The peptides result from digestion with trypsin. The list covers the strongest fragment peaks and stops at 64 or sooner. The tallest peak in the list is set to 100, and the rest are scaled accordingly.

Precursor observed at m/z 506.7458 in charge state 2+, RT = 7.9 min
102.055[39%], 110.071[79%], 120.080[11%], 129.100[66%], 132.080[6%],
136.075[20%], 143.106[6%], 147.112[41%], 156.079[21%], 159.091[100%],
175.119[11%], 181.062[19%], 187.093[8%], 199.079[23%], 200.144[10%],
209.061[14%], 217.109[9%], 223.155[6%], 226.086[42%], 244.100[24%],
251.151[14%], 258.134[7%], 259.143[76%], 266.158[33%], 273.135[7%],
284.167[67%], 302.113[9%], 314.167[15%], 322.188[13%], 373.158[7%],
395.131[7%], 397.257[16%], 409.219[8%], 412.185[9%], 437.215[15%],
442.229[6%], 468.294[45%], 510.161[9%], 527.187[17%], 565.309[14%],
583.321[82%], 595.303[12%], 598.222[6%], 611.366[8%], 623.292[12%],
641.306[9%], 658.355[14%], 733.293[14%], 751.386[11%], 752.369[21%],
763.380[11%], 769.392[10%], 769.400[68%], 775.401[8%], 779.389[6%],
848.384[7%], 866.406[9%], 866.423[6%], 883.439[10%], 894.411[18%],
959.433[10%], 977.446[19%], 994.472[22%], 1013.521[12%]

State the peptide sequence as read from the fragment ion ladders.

The neutral mass of the precursor (m/z 506.7458, 2+) is 1011.477 Da.

Here is the y series, read from the C-terminus and starting from water plus a proton (19.018):
y1 147.112: +128.094 = K
y2 284.167: +137.055 = H
y3 397.257: +113.090 = L/I
y4 468.294: +71.037 = A
y5 583.321: +115.027 = D
y6 769.400: +186.079 = W
y7 883.439: +114.039 = N
From the final y ion to the whole peptide (MH+): 129.05 = E

The matched sequence, ENWDALHK, has a theoretical mass of 1011.477 Da. These steps cannot tell L from I.

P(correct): 99%
What each peak is: 147.11: y1, 284.17: y2, 397.26: y3, 468.29: y4, 583.32: y5, 769.40: y6, 883.44: y7, 442.23: y7++, 565.31: y5-H2O, 751.39: y6-H2O, 752.37: y6-NH3, 866.42: y7-NH3, 226.09: b2-H2O, 527.19: b4-H2O, 598.22: b5-H2O, 848.38: b7-H2O, 102.06: a1, 223.16: internal LH-CO, 251.15: internal LH, 302.11: internal WD, 322.19: internal ALH, 437.22: internal DALH, 110.07: imm H, 159.09: imm W